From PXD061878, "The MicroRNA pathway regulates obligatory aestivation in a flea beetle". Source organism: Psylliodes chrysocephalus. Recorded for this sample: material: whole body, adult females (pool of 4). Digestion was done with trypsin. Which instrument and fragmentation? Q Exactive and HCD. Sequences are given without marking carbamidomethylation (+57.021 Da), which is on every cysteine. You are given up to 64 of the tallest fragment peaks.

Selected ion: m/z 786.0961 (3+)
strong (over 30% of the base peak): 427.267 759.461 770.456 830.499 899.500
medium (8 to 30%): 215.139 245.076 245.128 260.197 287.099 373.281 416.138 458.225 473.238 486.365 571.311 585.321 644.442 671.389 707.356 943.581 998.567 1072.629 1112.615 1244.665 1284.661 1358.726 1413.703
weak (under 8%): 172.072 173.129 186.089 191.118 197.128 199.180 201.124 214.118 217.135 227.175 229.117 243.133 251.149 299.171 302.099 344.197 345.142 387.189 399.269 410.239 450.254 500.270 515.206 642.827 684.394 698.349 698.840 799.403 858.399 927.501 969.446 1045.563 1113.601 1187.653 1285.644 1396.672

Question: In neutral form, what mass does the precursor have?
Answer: Computed: 2355.266 Da. Method: (m/z − 1.00728) × 3.

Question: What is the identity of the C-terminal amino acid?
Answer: K, lysine.

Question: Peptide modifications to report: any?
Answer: Negative.

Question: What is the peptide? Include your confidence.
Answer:
- KGQLPFVEVNGDEIADSAIIIK | 99%

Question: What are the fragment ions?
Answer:
- 260.20: y2
- 373.28: y3
- 486.37: y4
- 759.46: y7
- 830.50: y8
- 943.58: y9
- 1072.63: y10
- 1187.65: y11
- 1244.67: y12
- 1358.73: y13
- 427.27: b4
- 671.39: b6
- 770.46: b7
- 899.50: b8
- 450.25: b8^2+
- 998.57: b9
- 1112.62: b10
- 585.32: b11^2+
- 1284.66: b12
- 642.83: b12^2+
- 1413.70: b13
- 707.36: b13^2+
- 410.24: b4-17
- 1396.67: b13-17
- 698.35: b13-18^2+
- 698.84: b13-17^2+
- 399.27: a4
- 172.07: int(NG)
- 186.09: int(GQ)
- 199.18: int(II-28)
- 201.12: int(VE-28)
- 214.12: int(VN)
- 215.14: int(EI-28)
- 217.14: int(PF-28)
- 227.18: int(II)
- 229.12: int(VE)
- 243.13: int(EI)
- 245.08: int(DE)
- 245.13: int(PF)
- 287.10: int(NGD)
- 299.17: int(GQL)
- 302.10: int(GDE)
- 344.20: int(PFV)
- 345.14: int(ADSA)
- 387.19: int(IADS)
- 416.14: int(NGDE)
- 473.24: int(PFVE)

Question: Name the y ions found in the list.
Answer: y2, y3, y4, y7, y8, y9, y10, y11, y12 and y13.

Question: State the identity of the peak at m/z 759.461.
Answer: You are looking at y7 at m/z 759.461, which corresponds to the last 7 residues (DSAIIIK), charge 1+.

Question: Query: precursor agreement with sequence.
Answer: The calculated value is m/z 786.0968, and the resulting error is -0.9 ppm.

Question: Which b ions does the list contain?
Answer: b4, b6, b7, b8, b9, b10, b11, b12 and b13.